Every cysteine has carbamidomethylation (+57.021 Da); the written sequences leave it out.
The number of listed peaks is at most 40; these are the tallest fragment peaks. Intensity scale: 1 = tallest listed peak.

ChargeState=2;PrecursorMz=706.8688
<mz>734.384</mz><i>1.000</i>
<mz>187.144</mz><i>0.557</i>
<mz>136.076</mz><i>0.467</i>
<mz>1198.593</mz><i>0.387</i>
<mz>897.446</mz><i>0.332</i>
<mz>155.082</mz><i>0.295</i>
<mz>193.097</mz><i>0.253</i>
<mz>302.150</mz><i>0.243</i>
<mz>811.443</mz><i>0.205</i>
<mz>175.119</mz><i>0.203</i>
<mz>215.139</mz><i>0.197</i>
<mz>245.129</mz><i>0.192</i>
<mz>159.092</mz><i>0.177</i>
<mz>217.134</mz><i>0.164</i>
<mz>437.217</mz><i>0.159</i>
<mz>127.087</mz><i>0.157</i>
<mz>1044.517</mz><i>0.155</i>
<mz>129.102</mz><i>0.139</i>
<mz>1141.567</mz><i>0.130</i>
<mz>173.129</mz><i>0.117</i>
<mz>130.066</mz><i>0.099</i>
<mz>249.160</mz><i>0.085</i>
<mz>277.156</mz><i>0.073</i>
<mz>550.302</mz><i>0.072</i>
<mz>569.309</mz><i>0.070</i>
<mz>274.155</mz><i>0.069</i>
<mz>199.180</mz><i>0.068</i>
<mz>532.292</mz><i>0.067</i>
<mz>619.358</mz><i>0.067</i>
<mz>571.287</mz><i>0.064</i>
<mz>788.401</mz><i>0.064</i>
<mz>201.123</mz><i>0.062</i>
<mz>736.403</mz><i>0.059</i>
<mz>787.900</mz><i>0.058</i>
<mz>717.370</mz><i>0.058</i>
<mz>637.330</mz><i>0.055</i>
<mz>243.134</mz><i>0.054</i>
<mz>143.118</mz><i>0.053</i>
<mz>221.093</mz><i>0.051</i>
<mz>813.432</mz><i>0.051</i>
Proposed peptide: TLGPFYPSRLFD
ID confidence: firm
Next best: none
Modifications: none
Calculated monoisotopic mass: 1411.7136 Da
Error: +6.7 ppm
Bonds covered: 7 of 11
Taxon: Homo sapiens
Stretches of unproven order: T1-L2, R9-D12
Ions assigned:
- 550.30: y4
- 637.33: y5
- 734.38: y6
- 897.45: y7
- 1044.52: y8
- 1141.57: y9
- 571.29: y9++
- 1198.59: y10
- 215.14: b2
- 532.29: y4-H2O
- 187.14: a2
- 127.09: internal-GP-CO
- 155.08: internal-GP
- 217.13: internal-PF-CO
- 245.13: internal-PF
- 302.15: internal-GPF
- 136.08: imm. Y

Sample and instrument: The biological material was derived from Homo sapiens. The sample: material: lens fiber cells; extract: urea-insoluble fraction; lens region: outer nucleus. Proteolysis: trypsin. Recorded with HCD fragmentation (instrument: Q Exactive).